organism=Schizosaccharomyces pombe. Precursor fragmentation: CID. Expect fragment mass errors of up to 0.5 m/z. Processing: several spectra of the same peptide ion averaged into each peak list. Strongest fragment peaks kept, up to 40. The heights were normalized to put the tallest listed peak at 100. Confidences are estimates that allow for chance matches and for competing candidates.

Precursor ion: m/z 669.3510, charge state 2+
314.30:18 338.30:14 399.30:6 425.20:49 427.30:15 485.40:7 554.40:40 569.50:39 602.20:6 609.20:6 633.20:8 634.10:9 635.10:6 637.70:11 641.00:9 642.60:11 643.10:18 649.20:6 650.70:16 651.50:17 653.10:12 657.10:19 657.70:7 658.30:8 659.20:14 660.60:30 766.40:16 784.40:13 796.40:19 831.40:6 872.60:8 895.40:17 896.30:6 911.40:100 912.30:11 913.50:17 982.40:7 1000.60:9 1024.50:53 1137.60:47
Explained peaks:
mz,ion
338.30,y(2)
425.20,y(3)
554.40,y(4)
796.40,y(6)
911.40,y(7)
1024.50,y(8)
1137.60,y(9)
569.50,y(9)²⁺
314.30,b(3)
427.30,b(4)
784.40,b(7)
913.50,b(8)
1000.60,b(9)
649.20,y(5)-H2O
766.40,b(7)-H2O
895.40,b(8)-H2O
982.40,b(9)-H2O
399.30,a(4)
660.60,parent-H2O²⁺
896.30,b(8)-H2O M+1
912.30,y(7) M+1
Leading candidate: SILIDELESYR
ID confidence: secure
Also possible: none found
PTMs: none
Taxon: Schizosaccharomyces pombe
Order not shown by the fragments: S1-I2, E6-L7, Y10-R11